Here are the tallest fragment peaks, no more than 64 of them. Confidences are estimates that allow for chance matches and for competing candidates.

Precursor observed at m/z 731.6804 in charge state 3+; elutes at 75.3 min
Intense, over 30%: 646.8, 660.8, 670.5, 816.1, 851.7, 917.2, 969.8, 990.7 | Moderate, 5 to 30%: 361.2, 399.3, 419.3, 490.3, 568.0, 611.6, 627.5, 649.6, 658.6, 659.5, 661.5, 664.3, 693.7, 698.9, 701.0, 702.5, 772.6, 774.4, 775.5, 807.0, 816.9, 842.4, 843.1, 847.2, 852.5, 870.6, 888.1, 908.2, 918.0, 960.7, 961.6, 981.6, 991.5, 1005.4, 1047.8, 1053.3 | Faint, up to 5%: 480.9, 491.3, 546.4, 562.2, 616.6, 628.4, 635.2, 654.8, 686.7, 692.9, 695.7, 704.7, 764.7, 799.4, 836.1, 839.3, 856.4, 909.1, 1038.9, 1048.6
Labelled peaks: 419.3 y_3 | 490.3 y_4 | 627.5 y_5 | 774.4 y_6 | 960.7 y_7 | 658.6 y_10^2 | 772.6 y_12^2 | 816.1 y_13^2 | 851.7 y_14^2 | 917.2 y_15^2 | 990.7 y_16^2 | 660.8 y_16^3 | 1047.8 y_17^2 | 698.9 y_17^3 | 361.2 b_3 | 842.4 y_14-H2O^2 | 491.3 y_4 iso1 | 628.4 y_5 iso1 | 961.6 y_7 iso1
Peptide call: VNFMASLDHSMWFHAPFR (99%)
PTMs: none
Chemical formula: C102H141N27O24S2
Calculated monoisotopic mass: 2192.0084 Da
Precursor mass error: +5.0 ppm
Cleavages seen: 12 of 17
From protein: Acyl-coenzyme A thioesterase 8 (Acot8, P58137)
Position in protein: 250-267
Organism: Mus musculus
Stretches of unproven order: L7-D8, H9-M11, P16-R18

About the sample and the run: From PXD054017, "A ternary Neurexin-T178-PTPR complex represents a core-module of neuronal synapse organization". Organisms in this study: Mus musculus and Rattus norvegicus. Conditions of this sample: material: brain membrane fraction; treatment: affinity purification with anti-NRX1-3; method: Orbitrap Elite, CID top10. Enzyme: trypsin. Ion dissociation was performed by CID. MS2 resolution: low (0.5 m/z tolerance).